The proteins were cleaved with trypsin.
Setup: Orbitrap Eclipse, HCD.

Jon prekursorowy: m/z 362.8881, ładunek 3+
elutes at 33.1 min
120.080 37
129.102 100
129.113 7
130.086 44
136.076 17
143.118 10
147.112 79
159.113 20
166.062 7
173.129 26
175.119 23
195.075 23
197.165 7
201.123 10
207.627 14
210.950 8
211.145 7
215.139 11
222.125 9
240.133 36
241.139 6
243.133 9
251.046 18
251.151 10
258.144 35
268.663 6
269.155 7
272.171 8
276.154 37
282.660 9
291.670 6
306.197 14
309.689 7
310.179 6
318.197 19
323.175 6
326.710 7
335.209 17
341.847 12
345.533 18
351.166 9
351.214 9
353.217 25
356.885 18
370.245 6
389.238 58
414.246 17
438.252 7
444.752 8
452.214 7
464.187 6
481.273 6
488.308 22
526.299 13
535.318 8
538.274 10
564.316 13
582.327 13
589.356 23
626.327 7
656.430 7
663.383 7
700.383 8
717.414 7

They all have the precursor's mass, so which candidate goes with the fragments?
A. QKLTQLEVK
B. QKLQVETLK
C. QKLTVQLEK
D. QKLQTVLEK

Select D (QKLQTVLEK).

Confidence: 99%
Assigned peaks: {"b2-H2O++": 120.08, "y1-H2O+": 129.10, "y1-NH3+": 130.09, "y1+": 147.11, "internal-TV-CO": 173.13, "internal-TV": 201.12, "internal-LE-CO": 215.14, "b2-NH3+": 240.13, "b4-NH3++": 241.14, "internal-LE": 243.13, "y2-H2O+": 258.14, "y2+": 276.15, "b5-NH3++": 291.67, "b3-NH3+": 353.22, "p-H2O+++": 356.89, "b3+": 370.25, "y3+": 389.24, "b4-NH3+": 481.27, "y4+": 488.31, "b5-NH3+": 582.33, "y5+": 589.36, "y6-NH3+": 700.38, "y6+": 717.41}